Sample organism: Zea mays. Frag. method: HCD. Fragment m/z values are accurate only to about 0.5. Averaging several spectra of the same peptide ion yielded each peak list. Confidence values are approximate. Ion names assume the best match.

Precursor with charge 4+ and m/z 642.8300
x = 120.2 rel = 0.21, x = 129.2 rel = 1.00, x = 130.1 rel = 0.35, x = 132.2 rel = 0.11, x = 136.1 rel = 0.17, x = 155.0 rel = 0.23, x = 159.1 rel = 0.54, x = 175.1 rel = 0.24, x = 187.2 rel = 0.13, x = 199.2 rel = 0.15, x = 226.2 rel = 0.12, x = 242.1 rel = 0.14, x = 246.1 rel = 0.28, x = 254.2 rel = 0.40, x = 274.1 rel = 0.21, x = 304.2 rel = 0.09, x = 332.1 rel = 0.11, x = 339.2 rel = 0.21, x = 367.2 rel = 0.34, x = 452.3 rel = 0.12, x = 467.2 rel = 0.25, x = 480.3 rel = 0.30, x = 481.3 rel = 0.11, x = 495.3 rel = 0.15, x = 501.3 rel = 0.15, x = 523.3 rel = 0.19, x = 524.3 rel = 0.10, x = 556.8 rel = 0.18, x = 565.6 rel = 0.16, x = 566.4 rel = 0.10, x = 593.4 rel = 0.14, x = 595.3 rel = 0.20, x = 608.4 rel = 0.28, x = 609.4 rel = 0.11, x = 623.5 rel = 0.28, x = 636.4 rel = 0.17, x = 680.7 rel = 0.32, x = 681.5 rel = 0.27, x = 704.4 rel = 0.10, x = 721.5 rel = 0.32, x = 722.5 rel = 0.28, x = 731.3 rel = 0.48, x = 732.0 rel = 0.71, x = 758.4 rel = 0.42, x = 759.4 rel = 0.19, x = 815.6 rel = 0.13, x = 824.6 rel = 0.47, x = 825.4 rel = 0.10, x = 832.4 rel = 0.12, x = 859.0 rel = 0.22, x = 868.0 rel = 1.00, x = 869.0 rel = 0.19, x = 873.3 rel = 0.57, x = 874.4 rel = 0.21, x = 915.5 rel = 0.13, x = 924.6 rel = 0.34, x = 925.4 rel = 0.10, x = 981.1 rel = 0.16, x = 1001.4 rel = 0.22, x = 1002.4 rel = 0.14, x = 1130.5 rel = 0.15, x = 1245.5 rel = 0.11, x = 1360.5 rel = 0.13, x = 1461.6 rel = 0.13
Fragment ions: 175.1 y1+ +R; 304.2 y2+ +E; 467.2 y3+ +Y; 595.3 y4+ +Q; 758.4 y5+ +Y; 873.3 y6+ +D; 1001.4 y7+ +K; 501.3 y7++; 1130.5 y8+ +E; 1245.5 y9+ +D; 623.5 y9++; 1360.5 y10+ +D; 680.7 y10++; 1461.6 y11+ +T; 731.3 y11++; 824.6 y12++ +W; 868.0 y13++ +S; 924.6 y14++ +L; 981.1 y15++ +L; 242.1 b2+ +IK; 339.2 b3+ +P; 495.3 b5+ +GV; 608.4 b6+ +I; 721.5 b7+ +L; 859.0 y13-H2O++; 915.5 y14-H2O++; 704.4 b7-NH3+; 136.1 immonium Y; 159.1 immonium W; 609.4 b6+ M+1; 759.4 y5+ M+1; 874.4 y6+ M+1; 1002.4 y7+ M+1
Proposed peptides:
#1 IKPGVILLSWTDDEKDYQYER: 0.99
Matched intensity: 55%; Order taken from the database: I1-K2, G4-V5